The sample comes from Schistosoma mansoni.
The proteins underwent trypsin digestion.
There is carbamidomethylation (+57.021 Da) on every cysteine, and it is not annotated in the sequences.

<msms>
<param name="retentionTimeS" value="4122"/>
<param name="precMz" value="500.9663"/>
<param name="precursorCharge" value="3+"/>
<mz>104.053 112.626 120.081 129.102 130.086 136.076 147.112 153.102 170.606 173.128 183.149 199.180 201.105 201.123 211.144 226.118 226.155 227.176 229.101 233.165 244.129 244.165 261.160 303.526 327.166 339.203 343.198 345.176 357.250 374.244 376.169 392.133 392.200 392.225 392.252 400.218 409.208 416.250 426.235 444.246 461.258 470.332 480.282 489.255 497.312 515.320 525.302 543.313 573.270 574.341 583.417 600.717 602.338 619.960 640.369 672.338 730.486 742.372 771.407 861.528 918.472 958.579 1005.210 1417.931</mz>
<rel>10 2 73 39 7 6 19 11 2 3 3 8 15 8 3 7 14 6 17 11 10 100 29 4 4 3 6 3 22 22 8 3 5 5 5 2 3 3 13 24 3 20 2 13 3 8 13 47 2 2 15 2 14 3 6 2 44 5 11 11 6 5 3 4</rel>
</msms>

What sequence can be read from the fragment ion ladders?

Precursor m/z 500.9663, charge 3+, neutral mass 1499.877 Da.

Series: y; read from: C-terminus; start: water plus a proton (19.018):
y1 147.112: +128.094 = K
y2 244.165: +97.053 = P
y3 357.250: +113.085 = L/I
y4 470.332: +113.082 = L/I
y5 583.417: +113.085 = L/I
y6 730.486: +147.069 = F
y7 861.528: +131.042 = M
y8 958.579: +97.051 = P
Between the last y ion and the whole peptide (MH+): 542.31 = an unresolved gap

b ions read from the N-terminal end; the starting point is a proton (1.007):
b2 244.129: +243.122 = possibly D + K, or R + S (order not shown)
b3 345.176: +101.047 = T
b4 444.246: +99.070 = V
b5 543.313: +99.067 = V
b6 640.369: +97.056 = P
b7 771.407: +131.038 = M
b8 918.472: +147.065 = F

That gives (243.122 Da)TVVPMFLLLPK; these steps do not settle the rest. Each L may be isoleucine.

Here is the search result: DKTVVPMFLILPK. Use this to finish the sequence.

243.122 Da is DK, whose residues add up to 243.122.
Total: 1499.879 Da calculated, 1499.877 Da from the precursor.

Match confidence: 99%
Assigned peaks: 244.165 y_2, 120.081 imm(F), 543.313 b_5, 730.486 y_6, 129.102 y_1-H2O, 261.160 internal FL, 444.246 b_4, 374.244 internal FLI, 357.250 y_3, 470.332 y_4, 147.112 y_1, 229.101 internal PM, 583.417 y_5, 201.105 internal PM-CO, 226.155 y_2-H2O, 602.338 internal PMFLI, 426.235 b_4-H2O, 489.255 internal PMFL, 525.302 b_5-H2O, 233.165 internal FL-CO, 771.407 b_7, 861.528 y_7, 244.129 b_2, 104.053 imm(M), 376.169 internal PMF, 199.180 internal LI-CO, 515.320 a_5, 201.123 internal TV, 226.118 b_2-H2O, 130.086 y_1-NH3, 227.176 internal LI, 918.472 b_8, 640.369 b_6, 958.579 y_8, 392.200 internal MFL, 327.166 b_3-H2O, 183.149 internal LP-CO, 173.128 internal TV-CO, 211.144 internal LP, 345.176 b_3, 416.250 a_4